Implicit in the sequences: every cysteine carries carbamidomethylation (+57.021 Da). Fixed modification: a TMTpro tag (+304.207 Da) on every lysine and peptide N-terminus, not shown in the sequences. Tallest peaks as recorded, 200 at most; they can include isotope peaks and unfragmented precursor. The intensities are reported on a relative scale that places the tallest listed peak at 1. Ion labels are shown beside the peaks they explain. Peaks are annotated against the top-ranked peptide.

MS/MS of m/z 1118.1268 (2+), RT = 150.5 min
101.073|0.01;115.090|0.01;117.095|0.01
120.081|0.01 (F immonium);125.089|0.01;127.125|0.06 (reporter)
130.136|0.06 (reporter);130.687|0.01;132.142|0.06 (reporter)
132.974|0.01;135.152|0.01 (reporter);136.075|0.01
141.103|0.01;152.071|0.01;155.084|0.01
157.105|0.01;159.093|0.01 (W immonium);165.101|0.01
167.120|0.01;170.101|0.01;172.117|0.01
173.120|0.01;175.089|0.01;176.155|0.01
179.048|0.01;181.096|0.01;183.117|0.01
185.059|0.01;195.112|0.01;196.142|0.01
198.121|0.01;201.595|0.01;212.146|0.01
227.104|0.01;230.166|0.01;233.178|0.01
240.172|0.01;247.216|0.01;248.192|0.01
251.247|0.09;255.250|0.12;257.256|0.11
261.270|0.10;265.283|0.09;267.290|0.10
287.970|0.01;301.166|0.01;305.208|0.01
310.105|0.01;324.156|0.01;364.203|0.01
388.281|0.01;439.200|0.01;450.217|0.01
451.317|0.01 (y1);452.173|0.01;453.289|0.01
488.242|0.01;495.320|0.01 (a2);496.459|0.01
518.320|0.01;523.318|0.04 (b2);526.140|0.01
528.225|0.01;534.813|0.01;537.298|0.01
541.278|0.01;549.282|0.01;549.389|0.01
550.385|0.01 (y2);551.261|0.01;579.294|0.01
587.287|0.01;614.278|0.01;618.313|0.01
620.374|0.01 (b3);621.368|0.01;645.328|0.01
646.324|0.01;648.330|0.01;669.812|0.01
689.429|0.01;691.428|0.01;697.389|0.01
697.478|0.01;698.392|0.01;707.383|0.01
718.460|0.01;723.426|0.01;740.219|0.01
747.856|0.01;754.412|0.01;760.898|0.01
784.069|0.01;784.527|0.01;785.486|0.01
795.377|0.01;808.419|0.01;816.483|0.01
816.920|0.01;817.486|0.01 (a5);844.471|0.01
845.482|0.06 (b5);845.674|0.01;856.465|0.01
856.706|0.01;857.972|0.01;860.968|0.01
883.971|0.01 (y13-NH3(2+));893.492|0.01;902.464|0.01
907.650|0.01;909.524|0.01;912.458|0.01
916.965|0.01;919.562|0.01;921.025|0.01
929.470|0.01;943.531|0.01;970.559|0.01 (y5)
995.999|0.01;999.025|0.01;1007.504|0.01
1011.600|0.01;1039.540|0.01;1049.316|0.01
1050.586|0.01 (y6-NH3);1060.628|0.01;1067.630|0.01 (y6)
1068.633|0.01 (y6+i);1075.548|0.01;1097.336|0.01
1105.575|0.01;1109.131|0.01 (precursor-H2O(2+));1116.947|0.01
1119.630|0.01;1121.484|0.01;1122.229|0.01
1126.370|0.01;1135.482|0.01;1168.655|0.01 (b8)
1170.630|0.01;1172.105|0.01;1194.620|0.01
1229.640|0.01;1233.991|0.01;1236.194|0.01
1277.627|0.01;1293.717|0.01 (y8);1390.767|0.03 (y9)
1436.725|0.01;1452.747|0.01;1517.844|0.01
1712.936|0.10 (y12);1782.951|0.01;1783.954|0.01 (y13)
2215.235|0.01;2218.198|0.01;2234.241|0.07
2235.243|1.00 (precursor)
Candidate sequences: {"FAPPQPPEPWSFVK": "toss-up, 60%"}
Neutral mass: 2234.239 Da

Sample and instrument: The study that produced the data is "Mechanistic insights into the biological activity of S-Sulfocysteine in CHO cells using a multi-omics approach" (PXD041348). Taxon: Cricetulus griseus. Recorded for this sample: run type: fraction series; strain: CHO-K1 GS; material: cells; extract: tryptic peptides, high pH reversed-phase fraction; fraction: fraction 4. The digesting enzyme was trypsin. Measurements were performed with timsTOF Pro as the instrument.